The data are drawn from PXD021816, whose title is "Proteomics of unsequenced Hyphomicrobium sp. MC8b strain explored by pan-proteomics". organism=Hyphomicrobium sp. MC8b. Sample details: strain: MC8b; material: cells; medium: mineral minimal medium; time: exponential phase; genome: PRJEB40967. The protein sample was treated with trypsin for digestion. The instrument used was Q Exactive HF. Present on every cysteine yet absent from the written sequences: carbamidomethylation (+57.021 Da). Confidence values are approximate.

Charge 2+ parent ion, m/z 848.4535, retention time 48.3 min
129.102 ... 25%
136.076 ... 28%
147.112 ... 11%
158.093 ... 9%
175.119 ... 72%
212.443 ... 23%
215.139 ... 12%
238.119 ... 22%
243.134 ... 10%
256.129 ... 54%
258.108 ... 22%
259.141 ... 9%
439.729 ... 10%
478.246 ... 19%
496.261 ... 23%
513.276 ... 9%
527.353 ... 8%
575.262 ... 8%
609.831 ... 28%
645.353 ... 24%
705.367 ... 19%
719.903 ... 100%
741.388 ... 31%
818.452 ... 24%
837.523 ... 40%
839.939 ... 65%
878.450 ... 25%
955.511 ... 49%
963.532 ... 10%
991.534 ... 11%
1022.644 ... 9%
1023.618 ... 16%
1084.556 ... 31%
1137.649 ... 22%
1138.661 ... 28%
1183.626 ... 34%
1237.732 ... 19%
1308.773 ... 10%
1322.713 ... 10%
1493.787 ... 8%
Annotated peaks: 158.093 -> y1-NH3+, 175.119 -> y1+, 258.108 -> b3+, 259.141 -> y2-NH3+, 439.729 -> b8++, 478.246 -> y4+, 496.261 -> b9++, 513.276 -> b5+, 575.262 -> y5-NH3+, 609.831 -> b11++, 645.353 -> b12++, 705.367 -> y6+, 719.903 -> y12++, 741.388 -> b7+, 818.452 -> y7+, 839.939 -> precursor-NH3++, 878.450 -> b8+, 955.511 -> y8+, 963.532 -> a9+, 991.534 -> b9+, 1084.556 -> y9+, 1183.626 -> y10+, 1322.713 -> y11-NH3+
Match: AGEVRVEHLLNAMTR (99%)
Mods: none
Precursor mass error: +2.3 ppm
Bond coverage: 9 of 14
Protein match: Clp domain-containing protein (HYPDE_28588, N0B5B3)
Position in protein: 67-81
Neutral mass: 1694.892 Da
Residues whose order the peaks leave open: A1-E3, V4-R5, L10-N11, M13-T14